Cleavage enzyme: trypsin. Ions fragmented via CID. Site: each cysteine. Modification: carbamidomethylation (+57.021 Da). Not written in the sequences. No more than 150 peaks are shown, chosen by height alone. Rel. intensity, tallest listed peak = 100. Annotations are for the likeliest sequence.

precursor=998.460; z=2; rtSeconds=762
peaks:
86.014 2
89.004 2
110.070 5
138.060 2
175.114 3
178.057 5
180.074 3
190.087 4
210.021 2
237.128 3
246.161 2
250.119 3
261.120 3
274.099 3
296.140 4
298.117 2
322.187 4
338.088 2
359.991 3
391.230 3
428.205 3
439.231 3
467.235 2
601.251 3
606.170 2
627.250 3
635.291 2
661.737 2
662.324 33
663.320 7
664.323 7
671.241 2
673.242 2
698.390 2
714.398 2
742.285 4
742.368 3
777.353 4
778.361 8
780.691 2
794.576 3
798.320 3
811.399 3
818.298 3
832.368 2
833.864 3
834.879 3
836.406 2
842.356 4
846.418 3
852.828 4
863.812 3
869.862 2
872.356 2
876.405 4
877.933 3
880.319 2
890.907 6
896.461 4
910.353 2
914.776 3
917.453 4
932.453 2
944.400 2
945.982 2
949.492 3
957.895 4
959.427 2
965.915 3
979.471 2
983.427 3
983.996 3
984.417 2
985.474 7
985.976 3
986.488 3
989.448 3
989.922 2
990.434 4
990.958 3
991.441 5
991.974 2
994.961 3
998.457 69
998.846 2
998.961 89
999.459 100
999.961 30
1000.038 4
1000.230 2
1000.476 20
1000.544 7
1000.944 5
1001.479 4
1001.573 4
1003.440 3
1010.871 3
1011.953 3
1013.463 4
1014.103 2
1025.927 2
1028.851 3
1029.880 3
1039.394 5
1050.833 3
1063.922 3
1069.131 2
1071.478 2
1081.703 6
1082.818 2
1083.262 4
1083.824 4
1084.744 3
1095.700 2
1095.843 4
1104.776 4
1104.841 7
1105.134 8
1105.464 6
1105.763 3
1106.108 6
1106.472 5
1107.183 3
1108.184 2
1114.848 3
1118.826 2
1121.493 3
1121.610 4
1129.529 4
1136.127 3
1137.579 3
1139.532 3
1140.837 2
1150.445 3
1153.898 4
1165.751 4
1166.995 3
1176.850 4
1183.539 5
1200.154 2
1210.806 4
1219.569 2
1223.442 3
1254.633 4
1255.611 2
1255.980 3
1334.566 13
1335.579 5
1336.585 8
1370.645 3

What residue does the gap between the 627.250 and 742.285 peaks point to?
The spacing of 115.035 matches aspartate (D), whose residue mass is 115.027.

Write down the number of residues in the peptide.
16 residues in total.

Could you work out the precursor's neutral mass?
(m/z − 1.00728) × 2 = 1994.905 Da.

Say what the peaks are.
ion	m/z
y_2 +FR	322.19
y_5 +PEN	662.32
y_6 +D	777.35
y_7 +V	876.41
y_8 +H	1013.46
y_10 +QL	1254.63
y_13²⁺ +HCD	833.86
b_5	627.25
b_6 +D	742.29
b_8 +QL	983.43
b_10 +HV	1219.57
b_11 +D	1334.57
p-H2O²⁺	989.45
p-NH3²⁺	989.92
p²⁺	998.46
H immonium	110.07
p²⁺+i	998.96
p²⁺+2i	999.46
p²⁺+3i	999.96
b_11+i	1335.58
b_11+2i	1336.59

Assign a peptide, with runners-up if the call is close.
SELHCDQLHVDPENFR
Estimated confidence: high

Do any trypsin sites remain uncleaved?
Zero missed sites.

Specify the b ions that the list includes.
b5, b6, b8, b10 and b11.